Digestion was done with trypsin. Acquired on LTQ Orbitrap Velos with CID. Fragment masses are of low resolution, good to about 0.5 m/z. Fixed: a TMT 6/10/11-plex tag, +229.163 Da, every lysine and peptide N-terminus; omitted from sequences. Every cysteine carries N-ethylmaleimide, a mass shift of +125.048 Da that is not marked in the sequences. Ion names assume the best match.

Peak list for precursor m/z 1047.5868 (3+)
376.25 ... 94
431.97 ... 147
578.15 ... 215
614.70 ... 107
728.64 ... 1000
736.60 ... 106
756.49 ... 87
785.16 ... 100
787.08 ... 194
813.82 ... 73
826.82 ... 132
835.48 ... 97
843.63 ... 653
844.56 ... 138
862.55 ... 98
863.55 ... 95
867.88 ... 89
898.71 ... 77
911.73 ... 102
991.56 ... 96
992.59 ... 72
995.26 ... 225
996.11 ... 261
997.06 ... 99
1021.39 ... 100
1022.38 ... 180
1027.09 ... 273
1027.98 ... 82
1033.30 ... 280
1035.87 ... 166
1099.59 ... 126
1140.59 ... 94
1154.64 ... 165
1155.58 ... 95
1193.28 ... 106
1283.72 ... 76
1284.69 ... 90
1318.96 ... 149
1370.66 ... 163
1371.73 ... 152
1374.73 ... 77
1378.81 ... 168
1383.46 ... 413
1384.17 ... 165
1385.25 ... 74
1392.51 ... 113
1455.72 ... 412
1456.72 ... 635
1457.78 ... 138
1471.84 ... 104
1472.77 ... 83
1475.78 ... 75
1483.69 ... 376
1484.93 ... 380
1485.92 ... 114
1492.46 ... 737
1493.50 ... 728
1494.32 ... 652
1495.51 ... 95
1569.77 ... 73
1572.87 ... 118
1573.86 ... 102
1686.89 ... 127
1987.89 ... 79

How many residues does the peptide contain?
20 residues in total.

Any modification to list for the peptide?
No, nothing to report.

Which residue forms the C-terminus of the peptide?
K, that is, lysine.

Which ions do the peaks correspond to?
- 376.25: y1
- 862.55: y3
- 431.97: y3++
- 991.56: y4
- 1154.64: y5
- 1283.72: y6
- 1370.66: y7
- 1471.84: y8
- 736.60: y8++
- 1572.87: y9
- 787.08: y9++
- 843.63: y10++
- 1021.39: y13++
- 1193.28: y16++
- 756.49: b4
- 1099.59: b7
- 614.70: b8++
- 1455.72: b10
- 728.64: b10++
- 785.16: b11++
- 835.48: b12++
- 1318.96: b18++
- 1383.46: b19++
- 992.59: y4 isotope
- 1155.58: y5 isotope
- 1371.73: y7 isotope
- 1472.77: y8 isotope
- 1573.86: y9 isotope

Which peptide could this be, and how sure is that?
RIQEITEQLDITTSEYEKEK - 99%